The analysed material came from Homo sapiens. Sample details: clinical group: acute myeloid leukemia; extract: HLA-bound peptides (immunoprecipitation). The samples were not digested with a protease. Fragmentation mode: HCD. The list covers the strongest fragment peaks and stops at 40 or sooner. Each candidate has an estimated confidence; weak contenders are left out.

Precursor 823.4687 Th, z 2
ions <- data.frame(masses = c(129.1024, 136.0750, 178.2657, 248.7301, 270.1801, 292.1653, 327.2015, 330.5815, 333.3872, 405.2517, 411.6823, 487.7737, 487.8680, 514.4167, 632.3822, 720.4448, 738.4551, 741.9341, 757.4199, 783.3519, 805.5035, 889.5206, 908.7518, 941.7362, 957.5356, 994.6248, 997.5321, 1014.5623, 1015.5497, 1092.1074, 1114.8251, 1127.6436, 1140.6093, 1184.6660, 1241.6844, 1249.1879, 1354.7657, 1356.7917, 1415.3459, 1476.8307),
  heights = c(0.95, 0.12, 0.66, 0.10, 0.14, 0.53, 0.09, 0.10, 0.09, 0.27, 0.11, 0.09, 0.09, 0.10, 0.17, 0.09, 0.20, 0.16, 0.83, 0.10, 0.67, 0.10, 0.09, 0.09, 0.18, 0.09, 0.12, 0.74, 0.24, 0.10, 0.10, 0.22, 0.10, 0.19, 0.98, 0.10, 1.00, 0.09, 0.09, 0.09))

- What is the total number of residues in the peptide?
  Length: 16 residues.

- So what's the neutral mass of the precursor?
  The value is 1644.923 Da, the product of (m/z − 1.00728) and 2.

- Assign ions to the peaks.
  136.0750 imm. Y; 292.1653 b2; 405.2517 b3; 632.3822 b6; 741.9341 y15²⁺; 757.4199 y7; 889.5206 b9; 957.5356 y9; 997.5321 y10-NH3; 1014.5623 y10; 1127.6436 y11; 1184.6660 y12; 1241.6844 y13; 1354.7657 y14

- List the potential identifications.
  YKIGGIGTVPVGRVET, high

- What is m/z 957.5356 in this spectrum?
  The peak at m/z 957.5356 belongs to y9, i.e. the last 9 residues (TVPVGRVET), charge 1+.

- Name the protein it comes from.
  Elongation factor 1-alpha 1 (EEF1A1, P68104), residues 254 to 269; it is shared, with other genes numbering 2.

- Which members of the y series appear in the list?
  y7, y9, y10, y11, y12, y13, y14 and y15.

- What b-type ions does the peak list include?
  b2, b3, b6 and b9.